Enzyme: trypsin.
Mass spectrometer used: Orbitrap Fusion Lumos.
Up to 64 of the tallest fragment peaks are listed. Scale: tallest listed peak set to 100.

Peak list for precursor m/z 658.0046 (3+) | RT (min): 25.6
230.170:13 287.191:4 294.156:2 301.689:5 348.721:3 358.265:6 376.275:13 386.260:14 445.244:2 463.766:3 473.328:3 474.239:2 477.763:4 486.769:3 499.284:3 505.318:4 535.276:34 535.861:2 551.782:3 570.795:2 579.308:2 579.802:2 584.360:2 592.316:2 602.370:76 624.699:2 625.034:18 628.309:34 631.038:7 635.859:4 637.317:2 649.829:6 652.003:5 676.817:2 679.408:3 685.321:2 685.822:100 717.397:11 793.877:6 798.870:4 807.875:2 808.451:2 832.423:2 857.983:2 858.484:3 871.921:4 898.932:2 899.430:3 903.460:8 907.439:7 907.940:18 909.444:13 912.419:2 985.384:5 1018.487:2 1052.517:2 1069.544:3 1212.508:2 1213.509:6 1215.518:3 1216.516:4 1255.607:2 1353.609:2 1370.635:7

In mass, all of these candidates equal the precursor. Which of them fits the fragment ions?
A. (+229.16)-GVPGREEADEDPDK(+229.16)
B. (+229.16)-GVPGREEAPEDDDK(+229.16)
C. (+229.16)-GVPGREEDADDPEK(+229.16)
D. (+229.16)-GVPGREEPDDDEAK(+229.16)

Answer: C
b and y ions that find a matching peak: 11 for A, 9 for B, 21 for C and 8 for D.

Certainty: confident, 99%
Assigned peaks: b11 2+ 685.82, y3 602.37, b8 2+ 535.28, b10 2+ 628.31, b2 386.26, intact tag 230.17, y1 376.28, y4 717.40, y6 903.46, b11 1370.64, a2 358.27, y12 2+ 793.88, y3 2+ 301.69, precursor-H2O 3+ 652.00, y2 505.32, b13 2+ 798.87, b7 2+ 477.76, b1 287.19, b5-NH3 679.41, b5 2+ 348.72, b8 1069.54, b8-NH3 1052.52, b10 1255.61, b6-NH3 808.45, y7 1018.49, b11-NH3 1353.61, b11-H2O 2+ 676.82, y5 832.42, b9 2+ 570.80, y3-H2O 584.36